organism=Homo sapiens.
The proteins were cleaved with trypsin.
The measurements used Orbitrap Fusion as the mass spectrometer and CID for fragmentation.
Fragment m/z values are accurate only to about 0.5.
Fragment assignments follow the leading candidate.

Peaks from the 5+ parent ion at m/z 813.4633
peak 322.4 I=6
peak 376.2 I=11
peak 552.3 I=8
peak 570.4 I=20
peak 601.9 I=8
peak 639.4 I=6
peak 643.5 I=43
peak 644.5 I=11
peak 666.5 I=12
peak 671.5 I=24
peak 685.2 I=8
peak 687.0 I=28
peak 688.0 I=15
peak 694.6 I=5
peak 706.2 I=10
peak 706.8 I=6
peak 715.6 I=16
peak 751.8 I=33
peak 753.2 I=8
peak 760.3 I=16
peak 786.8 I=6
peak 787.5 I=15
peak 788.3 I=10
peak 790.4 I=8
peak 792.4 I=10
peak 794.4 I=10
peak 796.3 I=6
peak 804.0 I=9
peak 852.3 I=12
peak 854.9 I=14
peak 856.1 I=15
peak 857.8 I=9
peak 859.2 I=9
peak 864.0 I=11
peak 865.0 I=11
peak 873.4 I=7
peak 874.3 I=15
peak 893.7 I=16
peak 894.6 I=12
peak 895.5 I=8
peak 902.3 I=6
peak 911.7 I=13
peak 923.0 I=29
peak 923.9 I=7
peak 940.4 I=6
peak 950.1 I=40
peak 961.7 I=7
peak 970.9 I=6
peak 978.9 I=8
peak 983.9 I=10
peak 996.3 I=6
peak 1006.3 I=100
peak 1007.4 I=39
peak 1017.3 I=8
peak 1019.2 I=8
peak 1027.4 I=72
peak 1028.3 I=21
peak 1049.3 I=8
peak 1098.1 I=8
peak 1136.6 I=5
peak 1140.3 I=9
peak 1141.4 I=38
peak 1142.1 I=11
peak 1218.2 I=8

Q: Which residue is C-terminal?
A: That is lysine (K).

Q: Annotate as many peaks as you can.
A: y1 +K[TMT6plex] at 376.2 | y4 +PGI at 643.5 | y4++ at 322.4 | y5 +M[Oxidation] at 790.4 | y9++ at 601.9 | y10++ +E at 666.5 | y12++ +GL at 751.8 | y15++ +GVQ at 893.7 | y18++ +PGI at 1027.4 | y27+++ at 1017.3 | b10++ at 687.0 | b11++ +G at 715.6 | b14++ +PTV at 864.0 | b18++ at 1006.3 | y4 iso1 at 644.5

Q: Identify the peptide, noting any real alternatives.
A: [TMT6plex]-GSLGATGEIK[TMT6plex]GPTVGGGLPGIGVQGLEGNLQM[Oxidation]PGIK[TMT6plex]
Assignment confidence: 99%

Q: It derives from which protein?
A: Neuroblast differentiation-associated protein AHNAK (AHNAK, Q09666), residues 5463 to 5498.

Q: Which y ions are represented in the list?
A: y1, y4, y5, y9, y10, y12, y15, y18 and y27.

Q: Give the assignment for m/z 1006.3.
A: At m/z 1006.3 the ion is b18++, which denotes the first 18 residues (GSLGATGEIKGPTVGGGL), charge 2+.

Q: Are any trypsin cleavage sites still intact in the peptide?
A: The sequence shows 1: after K10.